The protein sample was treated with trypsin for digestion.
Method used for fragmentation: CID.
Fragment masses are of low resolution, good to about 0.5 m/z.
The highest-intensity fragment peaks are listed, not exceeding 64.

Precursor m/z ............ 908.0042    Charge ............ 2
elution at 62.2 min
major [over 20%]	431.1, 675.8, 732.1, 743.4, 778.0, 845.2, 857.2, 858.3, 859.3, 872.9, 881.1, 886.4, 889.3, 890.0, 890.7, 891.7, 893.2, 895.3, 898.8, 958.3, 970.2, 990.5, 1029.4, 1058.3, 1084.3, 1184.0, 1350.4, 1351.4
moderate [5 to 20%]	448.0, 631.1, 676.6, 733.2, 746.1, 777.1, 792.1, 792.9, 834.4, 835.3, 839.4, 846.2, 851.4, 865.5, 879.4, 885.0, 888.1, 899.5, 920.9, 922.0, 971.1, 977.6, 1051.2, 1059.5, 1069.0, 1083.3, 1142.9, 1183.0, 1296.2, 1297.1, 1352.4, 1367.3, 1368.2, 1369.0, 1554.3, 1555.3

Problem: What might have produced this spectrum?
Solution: YVSDPGLILGQQIAVNK
Confidence: confident, 99%

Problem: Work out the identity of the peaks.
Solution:
y4: 431.1
y8: 857.2
y9: 970.2
y13++: 675.8
b7: 732.1
b8: 845.2
b9: 958.3
prec-H2O++: 898.8
b7 13C: 733.2
b8 13C: 846.2
y8 13C: 858.3
y9 13C: 971.1

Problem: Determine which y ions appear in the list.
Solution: y4, y8, y9 and y13.

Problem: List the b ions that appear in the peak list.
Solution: b7, b8 and b9.

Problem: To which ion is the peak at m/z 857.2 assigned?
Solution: The peak at m/z 857.2 belongs to y8, i.e. the last 8 residues (GQQIAVNK), charge 1+.